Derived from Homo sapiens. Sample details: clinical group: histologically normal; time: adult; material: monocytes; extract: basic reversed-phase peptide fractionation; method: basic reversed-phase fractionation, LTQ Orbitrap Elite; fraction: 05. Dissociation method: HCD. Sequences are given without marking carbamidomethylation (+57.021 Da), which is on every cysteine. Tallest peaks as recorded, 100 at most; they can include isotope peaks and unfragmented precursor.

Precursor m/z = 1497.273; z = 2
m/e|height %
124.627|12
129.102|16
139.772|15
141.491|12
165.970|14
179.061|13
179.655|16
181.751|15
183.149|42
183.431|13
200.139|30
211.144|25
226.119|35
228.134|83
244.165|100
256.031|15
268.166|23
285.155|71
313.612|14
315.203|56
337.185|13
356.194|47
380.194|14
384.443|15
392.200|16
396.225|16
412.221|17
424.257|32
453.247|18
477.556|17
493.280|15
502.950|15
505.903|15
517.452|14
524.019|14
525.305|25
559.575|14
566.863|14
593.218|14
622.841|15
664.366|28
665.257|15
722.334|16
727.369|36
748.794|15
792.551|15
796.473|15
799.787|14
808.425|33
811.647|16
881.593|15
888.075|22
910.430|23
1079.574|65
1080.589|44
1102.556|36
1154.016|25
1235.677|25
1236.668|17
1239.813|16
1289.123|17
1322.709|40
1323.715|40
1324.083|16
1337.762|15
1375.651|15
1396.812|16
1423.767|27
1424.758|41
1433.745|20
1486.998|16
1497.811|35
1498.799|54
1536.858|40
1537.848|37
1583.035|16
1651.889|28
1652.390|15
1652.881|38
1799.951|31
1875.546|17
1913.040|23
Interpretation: NLGAPIGSGLSDLFDLTSGVGTLSGSYVAPK - 0.90
Theoretical neutral mass: 2992.5393 Da; Cleavages seen: 11 of 30; Residues the ladder does not order: N1-L2, I6-T17, G19-V20, G21-L23, S24-G25, S26-V28, P30-K31
Fragment matches:
244.165 y2
228.134 b2
285.155 b3
1079.574 y11
315.203 y3
356.194 b4
1322.709 y14
1323.715 y14 M+1
226.119 internal-GAP
808.425 y8
200.139 a2
664.366 y6
1235.677 y13
525.305 internal-PIGSGL
268.166 internal-PIG
453.247 b5
412.221 internal-PIGSG
129.102 y1-H2O